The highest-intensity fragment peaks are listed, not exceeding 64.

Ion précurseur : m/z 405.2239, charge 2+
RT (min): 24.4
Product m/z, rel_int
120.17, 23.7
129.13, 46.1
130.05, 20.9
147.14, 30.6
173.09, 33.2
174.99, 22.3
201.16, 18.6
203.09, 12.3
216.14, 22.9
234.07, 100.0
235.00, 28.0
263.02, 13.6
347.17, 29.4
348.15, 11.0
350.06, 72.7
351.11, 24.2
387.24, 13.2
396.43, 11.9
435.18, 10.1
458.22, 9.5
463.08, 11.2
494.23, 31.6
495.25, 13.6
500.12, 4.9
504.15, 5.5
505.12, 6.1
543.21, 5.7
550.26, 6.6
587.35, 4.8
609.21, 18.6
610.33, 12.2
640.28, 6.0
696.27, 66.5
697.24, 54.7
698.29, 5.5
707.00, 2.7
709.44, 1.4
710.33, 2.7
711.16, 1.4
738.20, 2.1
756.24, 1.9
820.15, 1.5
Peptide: ISDFISK - good, 95%; LSDFISK - speculative, 5%
Leucine and isoleucine cannot be told apart here.
Modifications: none; Formula: C37H60N8O12; Calculated monoisotopic mass: 808.4331 Da; Mass error: +0.2 ppm; Bonds covered: 6 of 6; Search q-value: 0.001; Precursor neutral mass: 808.433 Da
Peak identities, taking the likeliest candidate: 234.07 [y2]; 696.27 [y6]; 129.13 [y1-18]; 173.09 [a2]; 494.23 [y4]; 147.14 [y1]; 347.17 [y3]; 120.17 [immonium F]; 216.14 [y2-18]; 201.16 [b2]; 609.21 [y5]; 495.25 [y4 isotope]; 396.43 [parent-18^2]; 463.08 [b4]; 435.18 [a4]

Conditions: Sample source (organism): Xenopus laevis. Streptavidin beads carrying biotinylated H3.3 tail peptides incubated with interphase or mitotic egg extracts, washed, on-bead trypsin/LysC digestion, C18 StageTip desalting; RSLCnano nanoLC coupled to an Orbitrap Fusion Tribrid; Sequest HF search (Proteome Discoverer). Conditions of this sample: material: egg extract; extract: biotinylated H3.3 N-terminal tail peptide pull-down, streptavidin beads. The peptides come from proteins digested with trypsin. Peptides were fragmented with HCD. The fragment scans are low resolution (about ±0.5 m/z).